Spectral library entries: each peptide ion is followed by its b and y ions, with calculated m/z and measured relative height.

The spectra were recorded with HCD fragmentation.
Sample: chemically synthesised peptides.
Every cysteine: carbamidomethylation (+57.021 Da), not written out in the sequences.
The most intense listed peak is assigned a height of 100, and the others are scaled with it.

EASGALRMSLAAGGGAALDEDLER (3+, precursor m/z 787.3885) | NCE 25
175.119 / 12 "y1"; 201.087 / 6 "b2"; 304.162 / 5 "y2"; 417.246 / 8 "y3"; 508.763 / 7 "b10(2+)"; 532.273 / 11 "y4"
544.282 / 17 "b11(2+)"; 573.275 / 5 "y11(2+)"; 579.800 / 10 "b12(2+)"; 601.786 / 11 "y12(2+)"; 636.822 / 11 "b14(2+)"; 661.315 / 21 "y5"
665.333 / 47 "b15(2+)"; 700.851 / 38 "b16(2+)"; 736.370 / 25 "b17(2+)"; 776.342 / 100 "y6"; 850.425 / 8 "b19(2+)"; 889.426 / 78 "y7"
916.452 / 13 "y18(2+)"; 960.463 / 83 "y8"; 972.994 / 10 "y19(2+)"; 1016.519 / 23 "b10"; 1031.500 / 14 "y9"; 1037.023 / 10 "y21(2+)"
1080.539 / 18 "y22(2+)"; 1087.556 / 25 "b11"; 1088.522 / 32 "y10"; 1093.523 / 7 "b23(2+)"; 1145.543 / 23 "y11"; 1158.594 / 20 "b12"
1202.565 / 44 "y12"; 1215.615 / 9 "b13"; 1272.636 / 10 "b14"; 1273.602 / 17 "y13"; 1329.658 / 7 "b15"; 1400.695 / 6 "b16"

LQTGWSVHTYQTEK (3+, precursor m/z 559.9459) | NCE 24
147.113 / 2 "y1"; 242.150 / 27 "b2"; 276.155 / 1 "y2"; 343.198 / 3 "b3"; 377.203 / 1 "y3"; 400.219 / 1 "b4"
453.719 / 2 "y7(2+)"; 455.233 / 1 "b8(2+)"; 503.254 / 1 "y8(2+)"; 505.262 / 1 "y4"; 505.756 / 1 "b9(2+)"; 546.770 / 5 "y9(2+)"
586.298 / 1 "b5"; 639.809 / 4 "y10(2+)"; 651.317 / 1 "b11(2+)"; 668.320 / 16 "y11(2+)"; 668.325 / 16 "y5"; 701.841 / 1 "b12(2+)"
718.844 / 100 "y12(2+)"; 766.362 / 1 "b13(2+)"; 769.373 / 4 "y6"; 782.873 / 7 "y13(2+)"; 906.432 / 3 "y7"; 1005.500 / 1 "y8"
1092.532 / 1 "y9"; 1278.611 / 1 "y10"; 1335.633 / 1 "y11"

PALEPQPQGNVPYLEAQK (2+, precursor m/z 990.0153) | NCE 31
147.113 / 9 "y1"; 169.097 / 53 "b2"; 275.171 / 9 "y2"; 282.181 / 61 "b3"; 346.208 / 24 "y3"; 411.224 / 100 "b4"
475.251 / 20 "y4"; 508.277 / 7 "b5"; 588.335 / 10 "y5"; 636.335 / 29 "b6"; 672.351 / 22 "y12(2+)"; 736.381 / 1 "y13(2+)"
751.398 / 3 "y6"; 784.907 / 9 "y14(2+)"; 848.451 / 64 "y7"; 861.446 / 2 "b8"; 947.520 / 7 "y8"; 1032.511 / 3 "b10"
1061.563 / 2 "y9"; 1118.584 / 10 "y10"; 1131.579 / 12 "b11"; 1228.632 / 1 "b12"; 1246.643 / 2 "y11"; 1343.695 / 34 "y12"
1391.695 / 1 "b13"; 1568.807 / 15 "y14"